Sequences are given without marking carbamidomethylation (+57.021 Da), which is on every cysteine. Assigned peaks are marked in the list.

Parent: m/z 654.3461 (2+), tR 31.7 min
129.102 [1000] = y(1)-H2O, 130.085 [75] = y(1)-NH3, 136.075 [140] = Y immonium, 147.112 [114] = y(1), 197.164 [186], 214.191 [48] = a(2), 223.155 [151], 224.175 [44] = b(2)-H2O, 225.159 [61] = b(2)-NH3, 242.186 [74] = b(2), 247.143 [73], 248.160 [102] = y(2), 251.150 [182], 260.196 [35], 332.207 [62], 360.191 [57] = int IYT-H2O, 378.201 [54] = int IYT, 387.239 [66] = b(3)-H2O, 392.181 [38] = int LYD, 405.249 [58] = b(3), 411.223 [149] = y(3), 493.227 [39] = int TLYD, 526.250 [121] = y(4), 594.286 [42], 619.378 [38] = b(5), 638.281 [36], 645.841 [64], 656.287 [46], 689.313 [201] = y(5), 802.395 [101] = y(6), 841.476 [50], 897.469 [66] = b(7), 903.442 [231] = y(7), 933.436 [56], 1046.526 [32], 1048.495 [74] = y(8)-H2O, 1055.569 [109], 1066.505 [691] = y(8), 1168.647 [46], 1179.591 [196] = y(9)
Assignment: KIYTLYDYTK
Assignment confidence: near certain
Not ruled out: none
Mods: none
Monoisotopic mass: 1306.6809 Da
Share of listed intensity explained: 77%
Backbone bonds with an ion: 9 of 9
Protein: Permease YjgP/YjgQ family protein (Fjoh_0044, A5FNY9)
Protein positions: 204-213
Observed mass: 1306.678 Da
Another precursor seems to contribute: HLVDEPQNLIK/2 at m/z 653.36, with 251.15: b(2), 260.20: y(2), 594.29: b(5), 841.48: y(7), 933.44: b(8), 1046.53: b(9), 1055.57: y(9), 1168.65: y(10)

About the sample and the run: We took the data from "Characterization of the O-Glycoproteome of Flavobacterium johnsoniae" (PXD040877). This one is from Flavobacterium johnsoniae UW101. The sample: strain: UW101; extract: SDS-PAGE gel bands, trypsin digest. Digested with trypsin. Data were collected on Orbitrap Fusion Lumos.